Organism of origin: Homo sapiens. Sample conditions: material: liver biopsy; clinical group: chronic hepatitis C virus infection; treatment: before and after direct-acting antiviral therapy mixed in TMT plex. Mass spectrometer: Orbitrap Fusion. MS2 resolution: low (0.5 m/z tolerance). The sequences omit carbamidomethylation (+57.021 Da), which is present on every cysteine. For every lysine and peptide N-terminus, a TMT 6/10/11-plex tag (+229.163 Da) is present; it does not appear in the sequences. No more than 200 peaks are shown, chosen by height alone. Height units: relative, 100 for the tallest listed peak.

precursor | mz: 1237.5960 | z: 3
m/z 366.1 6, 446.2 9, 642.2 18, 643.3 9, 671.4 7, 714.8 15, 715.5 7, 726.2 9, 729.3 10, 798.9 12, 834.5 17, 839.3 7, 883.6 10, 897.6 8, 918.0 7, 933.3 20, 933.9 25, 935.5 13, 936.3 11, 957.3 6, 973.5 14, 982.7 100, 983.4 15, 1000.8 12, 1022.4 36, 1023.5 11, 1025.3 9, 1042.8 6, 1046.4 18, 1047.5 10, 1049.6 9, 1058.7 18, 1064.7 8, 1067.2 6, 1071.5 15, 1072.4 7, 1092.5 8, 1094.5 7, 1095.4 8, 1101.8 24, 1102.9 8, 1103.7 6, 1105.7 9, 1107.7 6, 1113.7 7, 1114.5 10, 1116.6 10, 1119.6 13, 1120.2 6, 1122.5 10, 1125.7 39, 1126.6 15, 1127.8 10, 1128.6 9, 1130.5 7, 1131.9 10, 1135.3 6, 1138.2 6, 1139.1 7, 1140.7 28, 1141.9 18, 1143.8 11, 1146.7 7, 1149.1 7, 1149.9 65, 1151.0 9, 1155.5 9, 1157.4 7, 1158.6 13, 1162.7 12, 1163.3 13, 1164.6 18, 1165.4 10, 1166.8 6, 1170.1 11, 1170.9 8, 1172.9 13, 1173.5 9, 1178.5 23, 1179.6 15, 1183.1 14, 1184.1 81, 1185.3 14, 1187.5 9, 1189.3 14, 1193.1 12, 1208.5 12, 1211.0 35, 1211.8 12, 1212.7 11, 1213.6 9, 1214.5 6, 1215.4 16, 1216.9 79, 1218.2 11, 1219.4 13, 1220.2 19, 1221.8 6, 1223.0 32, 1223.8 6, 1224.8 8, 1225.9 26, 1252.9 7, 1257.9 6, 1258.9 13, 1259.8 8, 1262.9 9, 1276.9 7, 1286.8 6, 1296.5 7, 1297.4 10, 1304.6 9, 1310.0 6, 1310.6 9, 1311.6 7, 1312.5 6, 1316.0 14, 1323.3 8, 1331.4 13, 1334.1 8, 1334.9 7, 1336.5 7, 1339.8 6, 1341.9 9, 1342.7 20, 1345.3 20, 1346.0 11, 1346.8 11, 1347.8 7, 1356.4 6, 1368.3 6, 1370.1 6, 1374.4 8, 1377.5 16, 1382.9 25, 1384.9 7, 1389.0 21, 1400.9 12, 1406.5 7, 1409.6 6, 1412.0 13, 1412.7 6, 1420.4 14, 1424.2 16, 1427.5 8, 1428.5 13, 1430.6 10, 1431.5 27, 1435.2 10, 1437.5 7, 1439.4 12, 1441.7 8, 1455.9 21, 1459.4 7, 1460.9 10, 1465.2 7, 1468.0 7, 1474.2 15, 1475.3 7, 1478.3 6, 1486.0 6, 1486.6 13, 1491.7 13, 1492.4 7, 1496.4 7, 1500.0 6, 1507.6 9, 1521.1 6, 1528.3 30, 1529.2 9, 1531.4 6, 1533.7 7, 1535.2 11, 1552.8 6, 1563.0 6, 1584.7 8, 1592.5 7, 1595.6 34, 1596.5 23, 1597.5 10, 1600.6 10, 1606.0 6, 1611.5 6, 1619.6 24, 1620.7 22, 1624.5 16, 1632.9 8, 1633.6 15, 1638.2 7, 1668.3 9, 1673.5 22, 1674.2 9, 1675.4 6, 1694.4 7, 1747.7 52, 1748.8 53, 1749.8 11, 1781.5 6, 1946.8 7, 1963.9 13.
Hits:
1) SSPGLYTSPGQDSLQPTAVS(+79.97)PPYGGDISPVSPSR (0.98)
Mods: phosphorylation on S20; Monoisotopic mass: 3709.7716 Da; Precursor error: -1.5 ppm; Protein's organism: Homo sapiens; Precursor neutral mass: 3709.766 Da; Order taken from the database: S1-L5, G10-Q11, S13-L14, A18-V19, P22-Y23, P29-V30, S31-R34
Labelled peaks:
* 446.2 = y4
* 642.2 = y6
* 643.3 = y6 isotope
* 671.4 = b5
* 729.3 = y7
* 834.5 = b6 or y17-98^2
* 883.6 = y17^2
* 933.9 = y18^2
* 935.5 = b7
* 957.3 = y9
* 973.5 = b17^2 or y19-18^2
* 982.7 = y19^2
* 1022.4 = b8
* 1023.5 = b8 isotope
* 1046.4 = y20^2
* 1058.7 = b19^2
* 1071.5 = y11
* 1072.4 = y11 isotope
* 1119.6 = b9
* 1146.7 = y22^2
* 1304.6 = b11
* 1331.4 = y13
* 1345.3 = y26^2
* 1377.5 = b25^2
* 1428.5 = y14
* 1435.2 = b26^2
* 1439.4 = y28^2
* 1491.7 = b27^2
* 1595.6 = y15
* 1596.5 = y15 isotope
* 1619.6 = b14
* 1620.7 = b14 isotope
* 1747.7 = b15
* 1748.8 = b15 isotope
* 1963.9 = y19